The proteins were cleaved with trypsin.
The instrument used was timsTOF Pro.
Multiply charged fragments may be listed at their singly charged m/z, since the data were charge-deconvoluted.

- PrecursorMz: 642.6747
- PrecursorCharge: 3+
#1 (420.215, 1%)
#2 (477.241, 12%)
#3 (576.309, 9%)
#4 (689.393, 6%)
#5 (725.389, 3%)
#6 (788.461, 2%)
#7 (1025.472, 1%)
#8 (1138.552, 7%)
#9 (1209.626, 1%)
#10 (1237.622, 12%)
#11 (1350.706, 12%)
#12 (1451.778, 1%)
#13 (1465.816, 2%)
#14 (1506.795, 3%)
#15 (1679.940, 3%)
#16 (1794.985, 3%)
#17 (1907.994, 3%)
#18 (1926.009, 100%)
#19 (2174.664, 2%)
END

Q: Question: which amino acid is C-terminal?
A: R, that is, arginine.

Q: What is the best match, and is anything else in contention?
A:
  MDK(hib)AQIHDLVLVGGSTR [fairly confident, 85%]

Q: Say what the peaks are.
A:
ion	m/z
y4	420.215
y5	477.241
y6	576.309
y7	689.393
b12++	725.389
y8	788.461
b8	1025.472
b9	1138.552
a10	1209.626
b10	1237.622
b11	1350.706
y14	1465.816
b13	1506.795
y15	1679.940
p	1926.009

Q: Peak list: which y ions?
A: y4, y5, y6, y7, y8, y14 and y15.

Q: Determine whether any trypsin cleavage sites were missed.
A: Missed cleavages: none.

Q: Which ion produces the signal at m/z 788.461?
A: The peak at m/z 788.461 is y8: the last 8 residues (VLVGGSTR), charge 1+.